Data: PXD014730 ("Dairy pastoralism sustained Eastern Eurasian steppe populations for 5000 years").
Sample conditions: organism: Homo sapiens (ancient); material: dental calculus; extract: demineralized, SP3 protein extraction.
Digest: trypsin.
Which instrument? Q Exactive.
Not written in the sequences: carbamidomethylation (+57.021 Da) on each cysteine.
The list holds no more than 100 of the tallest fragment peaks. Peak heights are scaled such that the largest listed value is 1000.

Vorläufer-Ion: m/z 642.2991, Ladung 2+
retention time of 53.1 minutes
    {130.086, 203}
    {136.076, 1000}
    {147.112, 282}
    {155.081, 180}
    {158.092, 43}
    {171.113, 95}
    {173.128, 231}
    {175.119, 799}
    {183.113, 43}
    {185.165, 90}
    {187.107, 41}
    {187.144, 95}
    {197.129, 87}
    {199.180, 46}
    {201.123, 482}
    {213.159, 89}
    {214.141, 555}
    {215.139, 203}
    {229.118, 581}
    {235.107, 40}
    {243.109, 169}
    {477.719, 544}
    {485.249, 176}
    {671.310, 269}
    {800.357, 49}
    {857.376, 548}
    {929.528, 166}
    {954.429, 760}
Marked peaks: immonium Y (136.076) | int. PG (155.081) | y1-NH3 (158.092) | y1 (175.119) | a2 (201.123) | b2 (229.118) | y8 2+ (477.719) | y3 (485.249) | y5 (671.310) | y6 (800.357) | y7 (857.376) | y8 (954.429)
Candidate peptides: {"IDTPGEADYFR": "secure, 99%"}
Error: +0.5 ppm
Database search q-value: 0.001
Measured neutral mass: 1282.584 Da
Stretches of unproven order: I1-D2, A7-D8, Y9-F10